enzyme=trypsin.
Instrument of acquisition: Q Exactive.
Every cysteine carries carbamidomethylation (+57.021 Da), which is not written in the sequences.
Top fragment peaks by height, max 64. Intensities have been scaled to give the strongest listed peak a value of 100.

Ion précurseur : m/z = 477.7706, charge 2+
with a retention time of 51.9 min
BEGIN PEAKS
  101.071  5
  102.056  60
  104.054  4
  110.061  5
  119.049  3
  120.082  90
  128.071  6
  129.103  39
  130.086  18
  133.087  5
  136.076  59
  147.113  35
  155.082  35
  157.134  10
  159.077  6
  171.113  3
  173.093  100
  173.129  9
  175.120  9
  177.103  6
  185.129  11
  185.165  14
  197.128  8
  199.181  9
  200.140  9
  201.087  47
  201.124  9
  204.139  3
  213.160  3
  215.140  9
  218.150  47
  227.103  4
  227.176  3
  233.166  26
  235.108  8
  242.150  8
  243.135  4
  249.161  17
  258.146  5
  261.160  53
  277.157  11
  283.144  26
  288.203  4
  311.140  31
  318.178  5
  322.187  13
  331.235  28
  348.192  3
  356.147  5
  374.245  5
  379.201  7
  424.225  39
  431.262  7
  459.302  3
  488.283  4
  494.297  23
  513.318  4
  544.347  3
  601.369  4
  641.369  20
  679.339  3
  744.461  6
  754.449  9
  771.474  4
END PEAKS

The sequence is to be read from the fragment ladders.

The neutral mass of the precursor (m/z 477.7706, 2+) is 953.527 Da.

y series read C-terminus first; origin at water plus a proton (19.018):
y1 147.113: +128.095 = K
y2 218.150: +71.037 = A
y3 331.235: +113.085 = L/I
y4 494.297: +163.062 = Y
y5 641.369: +147.072 = F
y6 754.449: +113.080 = L/I
Last y ion to whole peptide (MH+): 200.08 = maybe A + E; order not shown

So far the sequence reads <gap 200.08>LFYLAK, with masses in place of the unread parts. L is written for L/I.

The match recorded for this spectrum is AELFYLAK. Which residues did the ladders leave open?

The gap of 200.08 is AE, calculated 200.080.
Total: 953.522 Da calculated, 953.527 Da from the precursor.

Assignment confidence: near certain
Peak annotations: 173.093 -> a2 | 120.082 -> immonium F | 102.056 -> immonium E | 136.076 -> immonium Y | 261.160 -> int. LF | 218.150 -> y2 | 201.087 -> b2 | 424.225 -> int. LFY | 129.103 -> y1-H2O | 147.113 -> y1 | 311.140 -> int. FY | 331.235 -> y3 | 283.144 -> int. FY-CO | 233.166 -> int. LF-CO | 494.297 -> y4 | 641.369 -> y5 | 130.086 -> y1-NH3 | 249.161 -> int. YL-CO | 185.129 -> int. LA | 277.157 -> int. YL | 157.134 -> int. LA-CO | 201.124 -> y2-NH3 | 215.140 -> int. EL-CO | 200.140 -> y2-H2O | 754.449 -> y6 | 243.135 -> int. EL | 348.192 -> int. YLA